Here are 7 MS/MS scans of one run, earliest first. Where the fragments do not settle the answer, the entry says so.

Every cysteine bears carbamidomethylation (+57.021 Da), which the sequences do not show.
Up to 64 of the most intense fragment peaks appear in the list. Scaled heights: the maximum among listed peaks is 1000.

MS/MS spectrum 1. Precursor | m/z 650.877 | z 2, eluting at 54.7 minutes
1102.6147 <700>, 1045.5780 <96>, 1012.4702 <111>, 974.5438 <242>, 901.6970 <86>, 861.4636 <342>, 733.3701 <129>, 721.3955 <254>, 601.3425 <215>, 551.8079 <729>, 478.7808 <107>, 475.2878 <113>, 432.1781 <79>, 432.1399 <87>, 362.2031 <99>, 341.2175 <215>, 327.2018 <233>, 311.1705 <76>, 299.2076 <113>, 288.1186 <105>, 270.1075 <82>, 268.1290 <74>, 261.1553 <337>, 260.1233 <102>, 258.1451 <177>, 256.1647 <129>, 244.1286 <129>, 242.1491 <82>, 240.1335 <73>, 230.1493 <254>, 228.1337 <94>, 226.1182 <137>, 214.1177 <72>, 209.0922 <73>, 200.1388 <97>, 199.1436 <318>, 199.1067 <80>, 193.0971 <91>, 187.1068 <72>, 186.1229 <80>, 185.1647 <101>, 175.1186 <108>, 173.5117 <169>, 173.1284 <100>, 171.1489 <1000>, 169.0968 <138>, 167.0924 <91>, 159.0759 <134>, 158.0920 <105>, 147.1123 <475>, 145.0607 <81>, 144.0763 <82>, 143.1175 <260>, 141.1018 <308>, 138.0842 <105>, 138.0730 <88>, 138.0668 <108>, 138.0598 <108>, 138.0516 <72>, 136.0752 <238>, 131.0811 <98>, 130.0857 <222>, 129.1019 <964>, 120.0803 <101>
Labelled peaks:
  147.1123 y1 +K
  261.1553 y2 +N
  362.2031 y3 +T
  475.2878 y4 +L
  733.3701 y6 +EE
  861.4636 y7 +K
  974.5438 y8 +I
  1045.5780 y9 +A
  1102.6147 y10 +G
  551.8079 y10++
  601.3425 y11++ +V
  199.1436 b2 +VV
  256.1647 b3 +G
  327.2018 b4 +A
  129.1019 y1-H2O
  130.0857 y1-NH3
  244.1286 y2-NH3
  171.1489 a2
  299.2076 a4
  228.1337 int(VGA)
  230.1493 int(KE-CO)
  240.1335 int(KE-H2O)
  242.1491 int(GAI)
  258.1451 int(KE)
  341.2175 int(VGAI)
Sequence: VVGAIKEELTNK, 99%

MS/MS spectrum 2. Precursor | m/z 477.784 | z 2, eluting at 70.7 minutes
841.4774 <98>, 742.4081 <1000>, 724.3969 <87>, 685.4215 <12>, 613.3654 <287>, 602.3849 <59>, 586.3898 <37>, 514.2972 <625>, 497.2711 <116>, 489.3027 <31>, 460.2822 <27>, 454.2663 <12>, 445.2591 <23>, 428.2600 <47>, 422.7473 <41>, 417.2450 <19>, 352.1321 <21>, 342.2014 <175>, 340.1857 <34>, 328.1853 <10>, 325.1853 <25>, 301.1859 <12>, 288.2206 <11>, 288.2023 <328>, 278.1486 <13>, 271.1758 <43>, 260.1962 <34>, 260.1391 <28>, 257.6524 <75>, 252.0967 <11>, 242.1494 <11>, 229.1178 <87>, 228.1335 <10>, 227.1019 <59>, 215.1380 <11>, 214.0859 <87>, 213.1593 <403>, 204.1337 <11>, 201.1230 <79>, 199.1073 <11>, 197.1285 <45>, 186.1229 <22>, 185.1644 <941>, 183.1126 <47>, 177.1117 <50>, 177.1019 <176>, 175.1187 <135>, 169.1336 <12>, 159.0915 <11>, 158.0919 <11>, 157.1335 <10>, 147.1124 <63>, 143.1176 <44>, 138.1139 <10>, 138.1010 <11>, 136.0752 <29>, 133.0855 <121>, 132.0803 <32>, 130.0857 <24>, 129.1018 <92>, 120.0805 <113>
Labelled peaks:
  175.1187 y1 +R
  288.2023 y2 +I
  417.2450 y3 +E
  514.2972 y4 +P
  257.6524 y4++
  613.3654 y5 +V
  742.4081 y6 +E
  841.4774 y7 +V
  213.1593 b2 +LV
  342.2014 b3 +E
  158.0919 y1-NH3
  271.1758 y2-NH3
  497.2711 y4-NH3
  724.3969 y6-H2O
  185.1644 a2
  169.1336 int(VP-CO)
  197.1285 int(VP)
  199.1073 int(PE-CO)
  201.1230 int(VE-CO)
  227.1019 int(PE)
  229.1178 int(VE)
  328.1853 int(VEV)
  340.1857 int(PEI)
Sequence: LVEVPEIR, 99%

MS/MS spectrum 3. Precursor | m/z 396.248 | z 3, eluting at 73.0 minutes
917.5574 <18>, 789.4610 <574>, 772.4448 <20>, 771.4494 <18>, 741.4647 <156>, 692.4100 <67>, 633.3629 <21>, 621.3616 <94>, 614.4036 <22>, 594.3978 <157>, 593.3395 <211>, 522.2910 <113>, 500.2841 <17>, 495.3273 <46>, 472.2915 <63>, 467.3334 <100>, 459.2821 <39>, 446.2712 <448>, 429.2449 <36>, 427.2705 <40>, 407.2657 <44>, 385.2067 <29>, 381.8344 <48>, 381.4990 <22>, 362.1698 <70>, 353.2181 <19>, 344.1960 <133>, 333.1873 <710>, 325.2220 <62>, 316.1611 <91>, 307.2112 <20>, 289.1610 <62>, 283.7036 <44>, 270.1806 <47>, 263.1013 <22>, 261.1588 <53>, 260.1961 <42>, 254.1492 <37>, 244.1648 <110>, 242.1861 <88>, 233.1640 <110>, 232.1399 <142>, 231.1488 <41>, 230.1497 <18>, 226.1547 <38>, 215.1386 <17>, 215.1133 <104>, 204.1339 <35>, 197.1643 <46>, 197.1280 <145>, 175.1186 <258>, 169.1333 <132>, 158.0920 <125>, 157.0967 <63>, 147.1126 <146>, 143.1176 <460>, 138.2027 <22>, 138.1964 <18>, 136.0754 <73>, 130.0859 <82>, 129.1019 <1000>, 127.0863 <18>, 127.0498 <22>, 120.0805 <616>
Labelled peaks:
  175.1186 y1 +R
  232.1399 y2 +G
  333.1873 y3 +T
  446.2712 y4 +I
  593.3395 y5 +F
  692.4100 y6 +V
  789.4610 y7 +P
  917.5574 y8 +K
  459.2821 y8++
  157.0967 b2 +VG
  270.1806 b3 +I
  495.3273 b5 +KP
  594.3978 b6 +V
  741.4647 b7 +F
  158.0920 y1-NH3
  215.1133 y2-NH3
  316.1611 y3-NH3
  429.2449 y4-NH3
  771.4494 y7-H2O
  129.1019 a2
  242.1861 a3
  467.3334 a5
  169.1333 int(PV-CO)
  197.1280 int(PV)
  215.1386 int(IT)
  226.1547 int(KP)
  233.1640 int(FI-CO)
  261.1588 int(FI)
  325.2220 int(KPV)
  344.1960 int(PVF)
  472.2915 int(KPVF)
  120.0805 immonium F
Sequence: VGIKPVFITGR, 50%; VGIKPVFLTGR, 50%
Mass alone cannot separate the I and L versions.

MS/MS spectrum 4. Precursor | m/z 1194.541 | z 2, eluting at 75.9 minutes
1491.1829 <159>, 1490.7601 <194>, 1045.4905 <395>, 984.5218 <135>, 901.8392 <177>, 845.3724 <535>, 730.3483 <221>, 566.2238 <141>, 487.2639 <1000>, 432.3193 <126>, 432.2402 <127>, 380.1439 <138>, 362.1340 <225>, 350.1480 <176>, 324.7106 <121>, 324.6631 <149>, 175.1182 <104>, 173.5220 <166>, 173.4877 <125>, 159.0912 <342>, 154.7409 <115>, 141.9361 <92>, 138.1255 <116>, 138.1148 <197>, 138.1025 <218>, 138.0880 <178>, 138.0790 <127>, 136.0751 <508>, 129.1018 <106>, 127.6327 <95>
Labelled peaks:
  175.1182 y1 +R
  487.2639 y4 +PNT
  730.3483 y6 +QD
  845.3724 y7 +D
  1045.4905 y9 +TV
  380.1439 b3 +ESY
  566.2238 b4 +W
  362.1340 b3-H2O
  350.1480 int(YW)
  136.0751 immonium Y
  159.0912 immonium W
Sequence: ESYWYNGTGSVVTVDQDPNTR, 90%

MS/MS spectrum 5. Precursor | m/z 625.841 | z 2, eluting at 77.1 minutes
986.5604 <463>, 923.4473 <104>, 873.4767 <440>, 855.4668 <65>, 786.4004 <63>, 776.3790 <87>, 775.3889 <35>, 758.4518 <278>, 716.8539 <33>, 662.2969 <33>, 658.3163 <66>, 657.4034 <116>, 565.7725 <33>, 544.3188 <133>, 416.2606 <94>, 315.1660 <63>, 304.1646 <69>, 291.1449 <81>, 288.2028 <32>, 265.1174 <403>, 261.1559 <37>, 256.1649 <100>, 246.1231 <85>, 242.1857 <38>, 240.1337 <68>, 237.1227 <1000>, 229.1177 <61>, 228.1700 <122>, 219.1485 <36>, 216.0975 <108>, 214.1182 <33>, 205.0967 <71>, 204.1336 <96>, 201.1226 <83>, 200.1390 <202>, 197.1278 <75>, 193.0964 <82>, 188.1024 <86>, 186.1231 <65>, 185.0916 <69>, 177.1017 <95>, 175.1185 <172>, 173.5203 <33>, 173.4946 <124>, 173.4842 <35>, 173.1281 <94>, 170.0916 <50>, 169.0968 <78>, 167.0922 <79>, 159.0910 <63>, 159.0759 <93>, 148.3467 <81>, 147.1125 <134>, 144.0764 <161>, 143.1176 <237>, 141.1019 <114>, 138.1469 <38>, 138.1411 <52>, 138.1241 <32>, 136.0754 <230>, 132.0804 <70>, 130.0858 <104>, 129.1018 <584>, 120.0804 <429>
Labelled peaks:
  175.1185 y1 +R
  288.2028 y2 +L
  416.2606 y3 +Q
  544.3188 y4 +Q
  657.4034 y5 +L
  758.4518 y6 +T
  873.4767 y7 +D
  986.5604 y8 +L
  265.1174 b2 +TY
  855.4668 y7-H2O
  237.1227 a2
  201.1226 int(LD-CO)
  229.1177 int(LD)
  136.0754 immonium Y
Sequence: TYLDTLQQLR, 99%

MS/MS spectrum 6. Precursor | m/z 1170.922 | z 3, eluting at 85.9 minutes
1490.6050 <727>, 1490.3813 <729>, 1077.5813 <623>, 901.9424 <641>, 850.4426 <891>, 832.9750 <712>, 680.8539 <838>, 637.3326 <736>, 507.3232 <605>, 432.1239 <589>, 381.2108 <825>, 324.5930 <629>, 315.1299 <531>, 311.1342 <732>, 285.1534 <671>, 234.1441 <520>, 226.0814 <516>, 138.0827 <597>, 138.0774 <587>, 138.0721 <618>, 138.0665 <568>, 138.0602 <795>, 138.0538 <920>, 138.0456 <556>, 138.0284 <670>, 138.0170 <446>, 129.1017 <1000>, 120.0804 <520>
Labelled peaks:
  234.1441 y2 +SK
  381.2108 y3 +F
  637.3326 y6 +NAA
  850.4426 y8 +NV
  1077.5813 y10 +VQ
  680.8539 y12++ +PW
  285.1534 b3 +VGQ
  129.1017 a2
  315.1299 int(AAGD)
  120.0804 immonium F
Sequence: VGQAIDKDDLAAAGDVLGPASDAPWVQNVNAAFSK, 60%; anything else, 40%

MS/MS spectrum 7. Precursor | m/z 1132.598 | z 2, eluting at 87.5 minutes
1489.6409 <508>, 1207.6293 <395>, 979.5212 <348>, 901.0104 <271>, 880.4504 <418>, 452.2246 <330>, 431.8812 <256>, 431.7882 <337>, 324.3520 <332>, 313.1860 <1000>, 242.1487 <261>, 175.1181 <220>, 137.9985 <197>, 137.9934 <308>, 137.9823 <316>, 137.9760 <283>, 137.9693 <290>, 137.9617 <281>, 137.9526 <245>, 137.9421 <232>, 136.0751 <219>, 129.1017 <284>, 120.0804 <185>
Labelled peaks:
  175.1181 y1 +R
  452.2246 y3 +YN
  880.4504 y7
  979.5212 y8 +V
  1207.6293 y10 +VE
  313.1860 b3 +LAQ
  242.1487 int(QL)
  120.0804 immonium F
  136.0751 immonium Y
Sequence: LAQLFEQAGVVEVSEVIYNR, 90%

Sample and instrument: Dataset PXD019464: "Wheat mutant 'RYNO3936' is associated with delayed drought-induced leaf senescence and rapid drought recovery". The specimen is from Triticum aestivum. Wheat mutant RYNO3936 and its wild-type parent Tugela DN were subjected to water deficit stress and re-watering. Leaf proteomes were compared over time (day 0, 7, 14, 21) by iTRAQ LC-MS. Sample details: material: leaf. The sample was digested using trypsin. Instrument: Orbitrap Fusion.